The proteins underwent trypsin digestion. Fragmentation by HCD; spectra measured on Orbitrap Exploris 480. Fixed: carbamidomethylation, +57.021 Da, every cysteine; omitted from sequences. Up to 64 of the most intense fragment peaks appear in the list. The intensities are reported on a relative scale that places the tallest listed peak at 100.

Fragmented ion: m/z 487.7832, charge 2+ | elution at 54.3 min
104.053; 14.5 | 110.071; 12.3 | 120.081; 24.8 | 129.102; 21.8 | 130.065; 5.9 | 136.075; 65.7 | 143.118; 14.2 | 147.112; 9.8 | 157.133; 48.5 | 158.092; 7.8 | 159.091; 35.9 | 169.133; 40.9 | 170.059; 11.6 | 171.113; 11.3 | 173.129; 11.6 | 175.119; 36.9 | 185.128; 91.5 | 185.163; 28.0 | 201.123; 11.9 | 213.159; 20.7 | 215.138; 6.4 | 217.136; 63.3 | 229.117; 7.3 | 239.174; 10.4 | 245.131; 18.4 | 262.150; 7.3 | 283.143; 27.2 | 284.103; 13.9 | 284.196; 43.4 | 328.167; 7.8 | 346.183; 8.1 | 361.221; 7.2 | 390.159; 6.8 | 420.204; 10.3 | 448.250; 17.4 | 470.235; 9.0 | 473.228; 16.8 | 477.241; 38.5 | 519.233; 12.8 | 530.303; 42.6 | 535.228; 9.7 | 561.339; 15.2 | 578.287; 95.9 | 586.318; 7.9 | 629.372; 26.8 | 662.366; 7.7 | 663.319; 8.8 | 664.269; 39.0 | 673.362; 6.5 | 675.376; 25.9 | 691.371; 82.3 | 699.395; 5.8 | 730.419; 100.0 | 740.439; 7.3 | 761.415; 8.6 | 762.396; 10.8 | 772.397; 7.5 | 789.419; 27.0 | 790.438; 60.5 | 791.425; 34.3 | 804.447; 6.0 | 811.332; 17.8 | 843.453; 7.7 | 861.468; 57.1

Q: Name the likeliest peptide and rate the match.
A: IAVLTGTGSR [99%]

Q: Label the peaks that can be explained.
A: 175.119: y1; 262.150: y2; 477.241: y5; 578.287: y6; 691.371: y7; 790.438: y8; 861.468: y9; 185.128: b2; 284.196: b3; 158.092: y1-NH3; 673.362: y7-H2O; 157.133: a2
Apparently also in the isolation window: WNNLSVSR/2 at m/z 488.25, with 361.221: y3; 448.250: y4; 675.376: y6; 789.419: y7